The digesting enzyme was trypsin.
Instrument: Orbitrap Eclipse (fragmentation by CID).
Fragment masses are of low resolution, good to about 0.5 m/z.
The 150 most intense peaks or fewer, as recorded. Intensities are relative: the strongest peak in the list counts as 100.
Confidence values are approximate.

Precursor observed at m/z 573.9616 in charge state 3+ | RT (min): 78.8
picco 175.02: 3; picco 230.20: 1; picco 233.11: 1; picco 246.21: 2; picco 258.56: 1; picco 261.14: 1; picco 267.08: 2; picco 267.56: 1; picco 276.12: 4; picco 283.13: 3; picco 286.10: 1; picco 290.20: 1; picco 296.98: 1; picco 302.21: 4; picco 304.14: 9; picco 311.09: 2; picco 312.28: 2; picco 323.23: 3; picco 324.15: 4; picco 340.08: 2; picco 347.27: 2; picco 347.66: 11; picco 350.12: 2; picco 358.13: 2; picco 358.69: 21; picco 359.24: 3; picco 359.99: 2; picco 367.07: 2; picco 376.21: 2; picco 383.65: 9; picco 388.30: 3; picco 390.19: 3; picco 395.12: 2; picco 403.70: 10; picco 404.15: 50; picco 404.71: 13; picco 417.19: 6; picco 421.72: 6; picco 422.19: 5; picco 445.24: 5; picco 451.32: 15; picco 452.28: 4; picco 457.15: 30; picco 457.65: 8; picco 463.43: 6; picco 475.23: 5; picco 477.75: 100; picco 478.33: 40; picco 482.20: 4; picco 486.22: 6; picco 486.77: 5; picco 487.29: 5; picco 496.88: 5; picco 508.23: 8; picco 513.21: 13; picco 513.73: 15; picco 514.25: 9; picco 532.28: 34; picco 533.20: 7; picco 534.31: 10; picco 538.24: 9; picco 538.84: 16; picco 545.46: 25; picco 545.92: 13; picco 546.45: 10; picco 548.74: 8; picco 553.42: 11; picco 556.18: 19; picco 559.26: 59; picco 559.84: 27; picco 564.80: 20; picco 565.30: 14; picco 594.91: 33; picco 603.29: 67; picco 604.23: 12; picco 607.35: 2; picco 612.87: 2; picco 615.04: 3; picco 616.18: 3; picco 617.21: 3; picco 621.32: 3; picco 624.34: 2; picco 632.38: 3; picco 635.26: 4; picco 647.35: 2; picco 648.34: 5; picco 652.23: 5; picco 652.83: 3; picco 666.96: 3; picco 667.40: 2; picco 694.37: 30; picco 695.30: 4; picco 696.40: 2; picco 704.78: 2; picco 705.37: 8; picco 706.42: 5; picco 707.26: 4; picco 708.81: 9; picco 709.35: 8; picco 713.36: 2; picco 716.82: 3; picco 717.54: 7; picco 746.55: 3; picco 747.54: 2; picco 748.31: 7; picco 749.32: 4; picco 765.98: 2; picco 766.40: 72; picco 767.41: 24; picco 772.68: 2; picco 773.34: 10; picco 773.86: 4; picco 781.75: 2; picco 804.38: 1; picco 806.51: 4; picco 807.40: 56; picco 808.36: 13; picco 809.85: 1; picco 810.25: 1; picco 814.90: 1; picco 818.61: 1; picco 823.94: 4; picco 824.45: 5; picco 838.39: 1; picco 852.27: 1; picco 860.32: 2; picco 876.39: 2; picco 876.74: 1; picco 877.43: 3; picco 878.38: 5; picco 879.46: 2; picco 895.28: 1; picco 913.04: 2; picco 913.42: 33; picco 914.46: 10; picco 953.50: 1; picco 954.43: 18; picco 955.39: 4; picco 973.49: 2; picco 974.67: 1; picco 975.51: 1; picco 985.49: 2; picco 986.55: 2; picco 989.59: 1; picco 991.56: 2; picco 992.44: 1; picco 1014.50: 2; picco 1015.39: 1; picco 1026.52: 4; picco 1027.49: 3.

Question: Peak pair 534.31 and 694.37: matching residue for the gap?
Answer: The match is cysteine (C) with carbamidomethylation: gap 160.06, residue mass 160.03.

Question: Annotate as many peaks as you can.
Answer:
ion	m/z
y1+	175.02
y2+	304.14
y6++	383.65
y3+	417.19
b2-H2O+	445.24
y7++	457.15
b6++	477.75
y8++	513.73
y4+	532.28
y4+ M+1	533.20
b3+	534.31
b7++	559.26
b8++	594.91
y5+	603.29
y5+ M+1	604.23
b4+	694.37
b4+ M+1	695.30
b10++	708.81
y6+	766.40
y6+ M+1	767.41
b11++	773.34
b5+	807.40
b5+ M+1	808.36
y7+	913.42
y7+ M+1	914.46
b6+	954.43
b6+ M+1	955.39
y8+	1026.52
y8+ M+1	1027.49

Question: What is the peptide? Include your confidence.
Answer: {"[+304.2071]-GTAC[+57.0215]LFYADLER": "very strong, 99%"}

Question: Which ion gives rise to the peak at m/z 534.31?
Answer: Peak m/z 534.31 -> b3+: the first 3 residues (GTA), charge 1+.

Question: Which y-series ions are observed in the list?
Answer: y1, y2, y3, y4, y5, y6, y7 and y8.

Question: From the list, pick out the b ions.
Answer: b3, b4, b5, b6, b7, b8, b10 and b11.

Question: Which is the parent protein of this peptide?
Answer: DUF2252 domain-containing protein (KY5_2043, A0A291Q5P5), residues 51 to 62.